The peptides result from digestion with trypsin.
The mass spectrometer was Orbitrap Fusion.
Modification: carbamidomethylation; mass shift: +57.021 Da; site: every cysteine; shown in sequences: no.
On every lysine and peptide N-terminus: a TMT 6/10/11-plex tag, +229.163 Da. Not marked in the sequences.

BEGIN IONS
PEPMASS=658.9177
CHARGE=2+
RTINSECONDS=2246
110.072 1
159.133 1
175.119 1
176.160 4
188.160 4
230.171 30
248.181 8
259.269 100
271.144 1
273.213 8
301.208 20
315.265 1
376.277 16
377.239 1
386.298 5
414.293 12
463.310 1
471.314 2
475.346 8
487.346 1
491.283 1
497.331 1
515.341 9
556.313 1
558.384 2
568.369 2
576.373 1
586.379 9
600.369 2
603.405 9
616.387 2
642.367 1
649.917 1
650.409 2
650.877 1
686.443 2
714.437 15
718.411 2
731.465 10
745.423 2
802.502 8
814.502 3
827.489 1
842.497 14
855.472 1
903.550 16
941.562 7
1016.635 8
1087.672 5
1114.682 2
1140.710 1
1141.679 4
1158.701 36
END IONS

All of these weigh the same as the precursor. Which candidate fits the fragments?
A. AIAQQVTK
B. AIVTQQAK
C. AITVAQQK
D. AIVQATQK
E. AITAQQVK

E, i.e. AITAQQVK. b and y ions matched in the spectrum: 6 for A, 6 for B, 8 for C, 6 for D and 14 for E.

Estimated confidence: 0.99
Assigned peaks: 230.171 [whole tag]; 273.213 [a1]; 301.208 [b1]; 376.277 [y1]; 386.298 [a2]; 414.293 [b2]; 475.346 [y2]; 487.346 [a3]; 497.331 [b3-18]; 515.341 [b3]; 558.384 [a4]; 568.369 [b4-18]; 586.379 [b4]; 603.405 [y3]; 649.917 [p-18^2+]; 650.409 [p-17^2+]; 686.443 [a5]; 714.437 [b5]; 731.465 [y4]; 802.502 [y5]; 814.502 [a6]; 842.497 [b6]; 903.550 [y6]; 941.562 [b7]; 1016.635 [y7]